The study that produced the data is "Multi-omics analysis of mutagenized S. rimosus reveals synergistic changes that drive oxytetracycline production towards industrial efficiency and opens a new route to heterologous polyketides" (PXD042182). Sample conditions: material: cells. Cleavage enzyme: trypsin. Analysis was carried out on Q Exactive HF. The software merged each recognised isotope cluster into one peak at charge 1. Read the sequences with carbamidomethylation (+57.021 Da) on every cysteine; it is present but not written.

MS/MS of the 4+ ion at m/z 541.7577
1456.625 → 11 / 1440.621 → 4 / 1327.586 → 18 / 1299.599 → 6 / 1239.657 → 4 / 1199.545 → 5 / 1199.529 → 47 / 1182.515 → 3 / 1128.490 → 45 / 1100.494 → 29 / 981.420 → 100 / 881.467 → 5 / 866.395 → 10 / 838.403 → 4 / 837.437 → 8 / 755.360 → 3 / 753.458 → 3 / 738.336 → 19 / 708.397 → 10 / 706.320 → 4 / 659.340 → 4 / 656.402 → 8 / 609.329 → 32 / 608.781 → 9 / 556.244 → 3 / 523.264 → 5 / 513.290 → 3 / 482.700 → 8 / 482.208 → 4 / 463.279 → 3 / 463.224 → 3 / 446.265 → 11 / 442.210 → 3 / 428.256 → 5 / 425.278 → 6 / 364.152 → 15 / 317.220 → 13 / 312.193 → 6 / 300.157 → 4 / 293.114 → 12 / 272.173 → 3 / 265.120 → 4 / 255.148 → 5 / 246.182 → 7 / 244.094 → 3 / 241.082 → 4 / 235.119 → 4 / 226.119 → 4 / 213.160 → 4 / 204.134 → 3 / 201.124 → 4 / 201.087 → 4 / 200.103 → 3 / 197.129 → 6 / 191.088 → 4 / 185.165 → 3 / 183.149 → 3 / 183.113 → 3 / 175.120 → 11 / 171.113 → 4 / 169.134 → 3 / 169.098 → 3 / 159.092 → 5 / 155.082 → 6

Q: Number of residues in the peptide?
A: Residue count: 17.

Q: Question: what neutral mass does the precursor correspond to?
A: From (m/z − 1.00728) × 4 we get 2163.002 Da.

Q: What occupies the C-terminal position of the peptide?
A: That is lysine (K).

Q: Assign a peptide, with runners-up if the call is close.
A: REWEHQDFAQEVYEAVK (confidence 99%)

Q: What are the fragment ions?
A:
159.092	imm(W)
171.113	internal AV
200.103	internal AQ
201.087	internal EA
244.094	internal QD
246.182	y2
265.120	internal YE-CO
293.114	internal YE
300.157	internal EAV
317.220	y3
364.152	internal YEA
428.256	y4-H2O
446.265	y4
463.224	internal VYEA
482.208	b7-H2O²⁺
482.700	b7-NH3²⁺
609.329	y5
708.397	y6
738.336	b5
837.437	y7
838.403	a6
866.395	b6
981.420	b7
1100.494	a8
1128.490	b8
1182.515	b9-NH3
1199.529	b9
1299.599	a10
1327.586	b10
1456.625	b11